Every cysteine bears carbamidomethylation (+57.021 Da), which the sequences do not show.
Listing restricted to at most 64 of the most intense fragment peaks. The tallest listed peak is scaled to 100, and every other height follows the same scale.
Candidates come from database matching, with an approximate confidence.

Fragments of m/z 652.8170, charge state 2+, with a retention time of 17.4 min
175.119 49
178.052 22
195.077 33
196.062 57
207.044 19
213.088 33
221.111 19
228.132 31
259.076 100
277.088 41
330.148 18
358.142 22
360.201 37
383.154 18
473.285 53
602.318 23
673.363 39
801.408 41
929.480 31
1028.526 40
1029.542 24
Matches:
1. EM[Oxidation]VQQAELGQR: 99%
Formula: C52H89N17O20S
Calculated monoisotopic mass: 1303.6190 Da
Matched intensity: 61%
Bonds covered: 7 of 10
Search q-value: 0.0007
Neutral mass: 1303.619 Da
Order not shown by the fragments: E1-M2, G9-Q10
Fragment matches: 259.076 [b(2)-H2O], 473.285 [y(4)], 175.119 [y(1)], 277.088 [b(2)], 673.363 [y(6)], 360.201 [y(3)], 213.088 [b(2)-CH4SO], 228.132 [int VQ], 929.480 [y(8)], 602.318 [y(5)], 358.142 [b(3)-H2O]

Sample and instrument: The sample comes from Mus musculus. Experimental condition: material: cerebral cortex; genotype: Cre control; sex: male; time: 3 months of age; extract: anti-14-3-3θ immunoprecipitation. Protease: trypsin. Acquisition: HCD on LTQ Orbitrap Velos.